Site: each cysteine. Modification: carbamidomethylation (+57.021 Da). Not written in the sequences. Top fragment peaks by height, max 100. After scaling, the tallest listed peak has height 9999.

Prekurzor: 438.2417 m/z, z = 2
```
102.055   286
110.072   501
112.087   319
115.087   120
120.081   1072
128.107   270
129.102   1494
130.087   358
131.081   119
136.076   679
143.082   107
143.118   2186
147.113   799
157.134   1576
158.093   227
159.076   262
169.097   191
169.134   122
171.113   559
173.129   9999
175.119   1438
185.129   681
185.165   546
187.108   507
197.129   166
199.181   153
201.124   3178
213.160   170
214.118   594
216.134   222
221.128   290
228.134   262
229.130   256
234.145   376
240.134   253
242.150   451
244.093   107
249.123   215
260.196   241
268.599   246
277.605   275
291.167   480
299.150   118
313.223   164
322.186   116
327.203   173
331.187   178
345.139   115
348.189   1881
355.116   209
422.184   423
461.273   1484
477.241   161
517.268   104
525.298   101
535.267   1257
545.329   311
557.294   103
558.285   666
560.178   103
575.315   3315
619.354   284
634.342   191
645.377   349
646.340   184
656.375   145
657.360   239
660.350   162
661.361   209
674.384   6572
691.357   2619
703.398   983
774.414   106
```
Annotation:
y1: 175.119
y3: 422.184
y4: 535.267
y5: 634.342
y6: 691.357
b2: 185.129
b3: 242.150
y1-NH3: 158.093
a2: 157.134
imm. R-NH3: 112.087
Best candidate: ALGVLSCR
Estimated probability: 98%
PTMs: only the fixed ones
Molecular formula: C36H66N12O11S
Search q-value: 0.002
Measured neutral mass: 874.469 Da

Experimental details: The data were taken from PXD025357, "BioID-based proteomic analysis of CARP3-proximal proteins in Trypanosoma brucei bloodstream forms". Organism: Trypanosoma brucei. Conditions of this sample: material: cells; time: bloodstream form. Digestion of the proteins employed trypsin. Spectra from Q Exactive. These are deconvoluted peaks, so an ion of higher charge, the precursor included, can appear at its 1+ m/z.